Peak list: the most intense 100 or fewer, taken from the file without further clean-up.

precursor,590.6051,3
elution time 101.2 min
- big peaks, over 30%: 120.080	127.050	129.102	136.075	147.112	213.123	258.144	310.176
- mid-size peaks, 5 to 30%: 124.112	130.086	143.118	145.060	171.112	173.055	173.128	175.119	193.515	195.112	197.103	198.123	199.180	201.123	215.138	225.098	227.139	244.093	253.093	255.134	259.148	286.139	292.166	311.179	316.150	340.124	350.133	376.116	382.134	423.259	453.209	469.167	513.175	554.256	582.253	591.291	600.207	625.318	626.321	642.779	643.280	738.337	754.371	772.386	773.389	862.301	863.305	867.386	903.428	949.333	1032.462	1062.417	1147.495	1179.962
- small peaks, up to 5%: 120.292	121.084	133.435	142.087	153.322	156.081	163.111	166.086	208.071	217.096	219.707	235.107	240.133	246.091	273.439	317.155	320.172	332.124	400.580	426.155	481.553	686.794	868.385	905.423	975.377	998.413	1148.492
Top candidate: [Carbamidomethyl]-DLISHDEMFSDIYK - fairly high
PTMs: carbamidomethylation on the N-terminus; Error: -2.4 ppm; Share of listed intensity explained: 68%; Bond coverage: 11 of 13; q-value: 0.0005; Protein match: Translationally-controlled tumor protein (TPT1, P13693); Location: 6-19; Precursor neutral mass: 1768.793 Da; Order not shown by the fragments: I3-S4, S10-D11
Fragment assignments:
- 258.14: a2
- 120.08: Imm-F
- 136.08: Imm-Y
- 147.11: y1
- 310.18: y2
- 129.10: y1-H2O
- 145.06: a1
- 130.09: y1-NH3
- 225.10: internal SH
- 340.12: internal SHD
- 259.15: a2 iso1
- 625.32: y5
- 253.09: internal HD
- 469.17: internal SHDE
- 1147.50: y9
- 772.39: y6
- 642.78: y10(2+)
- 350.13: internal FSD
- 197.10: internal SH-CO
- 286.14: b2
- 643.28: y10(2+) iso1
- 754.37: y6-H2O
- 903.43: y7
- 423.26: y3
- 173.13: internal IS-CO
- 867.39: b7
- 382.13: internal HDE
- 292.17: y2-H2O
- 173.06: b1
- 453.21: internal ISHD
- 316.15: internal SDI
- 773.39: y6 iso1
- 376.12: internal DEM
- 626.32: y5 iso1
- 201.12: internal IS
- 311.18: y2 iso1
- 738.34: b6
- 513.18: internal HDEM
- 1032.46: y8
- 1148.49: y9 iso1
- 998.41: b8
- 868.39: b7 iso1
- 332.12: internal FSD-H2O
- 217.10: internal FS-H2O
- 121.08: Imm-F iso1
- 235.11: internal FS

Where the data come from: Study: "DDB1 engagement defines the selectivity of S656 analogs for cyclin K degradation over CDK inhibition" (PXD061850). The sample material stems from Homo sapiens. Sample details: strain: OCI-AML5; material: cells. Proteins were proteolysed with trypsin. MS/MS on Q Exactive HF, fragmentation by HCD.